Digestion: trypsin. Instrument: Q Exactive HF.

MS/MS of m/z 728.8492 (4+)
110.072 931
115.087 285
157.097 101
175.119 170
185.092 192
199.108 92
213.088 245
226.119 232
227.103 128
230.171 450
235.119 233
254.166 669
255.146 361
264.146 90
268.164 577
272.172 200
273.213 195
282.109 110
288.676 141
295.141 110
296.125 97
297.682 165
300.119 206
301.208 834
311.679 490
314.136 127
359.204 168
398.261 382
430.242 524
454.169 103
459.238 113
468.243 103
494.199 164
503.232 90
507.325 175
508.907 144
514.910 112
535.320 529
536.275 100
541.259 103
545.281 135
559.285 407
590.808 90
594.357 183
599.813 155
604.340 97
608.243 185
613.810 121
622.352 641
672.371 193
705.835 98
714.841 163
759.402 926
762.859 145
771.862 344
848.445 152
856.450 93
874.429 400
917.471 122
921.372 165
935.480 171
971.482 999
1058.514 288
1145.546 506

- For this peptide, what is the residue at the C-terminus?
  R = arginine.

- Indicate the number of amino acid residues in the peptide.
  Peptide length = 26 residues.

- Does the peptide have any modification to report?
  Yes, it carries a TMT 6/10/11-plex tag on the N-terminus.

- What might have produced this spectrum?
  (+229.16)-APHSPESPGHSDNPQSSPDSLEASPR
Certainty: secure, 99%

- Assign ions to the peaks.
  110.072  immonium H
157.097  internal SP-CO
175.119  y1
185.092  internal SP
199.108  internal PE-CO
213.088  internal PD
226.119  internal PQ
227.103  internal PE
230.171  whole tag
235.119  internal PH
255.146  y2-NH3
268.164  b3²⁺
272.172  y2
273.213  a1
282.109  internal SPD-H2O
296.125  internal SPE-H2O
300.119  internal SPD
301.208  b1
311.679  b4²⁺
314.136  internal SPE
359.204  y3
398.261  b2
430.242  y4
454.169  internal HSDN
459.238  b7-H2O²⁺
468.243  b7²⁺
494.199  internal PGHSD
507.325  a3
514.910  b13³⁺
535.320  b3
536.275  b9-H2O²⁺
545.281  b9²⁺
559.285  y5
594.357  a4
604.340  b4-H2O
608.243  internal PGHSDN
613.810  b10²⁺
622.352  b4
672.371  y6
705.835  b12-H2O²⁺
714.841  b12²⁺
759.402  y7
762.859  b13-H2O²⁺
771.862  b13²⁺
848.445  b6
874.429  y8
917.471  b7-H2O
935.480  b7
971.482  y9
1058.514  y10
1145.546  y11

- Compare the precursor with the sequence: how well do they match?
  The expected m/z is 728.8457, making the error +4.9 ppm.

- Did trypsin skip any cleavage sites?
  No site was missed.

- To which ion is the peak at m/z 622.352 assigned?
  The peak at m/z 622.352 is the ion b4, which here means the first 4 residues (APHS), charge 1+.

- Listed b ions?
  b1, b2, b3, b4, b6, b7, b9, b10, b12 and b13.